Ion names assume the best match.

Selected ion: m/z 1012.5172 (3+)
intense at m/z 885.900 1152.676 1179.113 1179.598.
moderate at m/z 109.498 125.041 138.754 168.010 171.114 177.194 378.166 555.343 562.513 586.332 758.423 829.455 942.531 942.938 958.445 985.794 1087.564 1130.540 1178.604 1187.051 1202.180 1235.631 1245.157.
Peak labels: 586.332: y5+; 758.423: y7+; 829.455: y8+; 942.531: y9+; 1152.676: y11+; 885.900: b15++
Sequence: YVAIHHPFTSPM[Oxidation]EEDLPLLATAPQSVR
Chance of being right: 60%
Runners-up: something else 40%

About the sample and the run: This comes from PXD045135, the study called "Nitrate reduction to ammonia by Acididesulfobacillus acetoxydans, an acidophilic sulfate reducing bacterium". The sample was obtained from Acididesulfobacillus acetoxydans. Conditions of this sample: strain: DSM 29876; material: cells; medium: anoxic basal medium with glycerol and yeast extract; time: mid-exponential phase; treatment: sulfate as electron acceptor (20 mM sulfate). Protein cleavage by trypsin. Fragmentation by HCD; spectra measured on Orbitrap Exploris 480.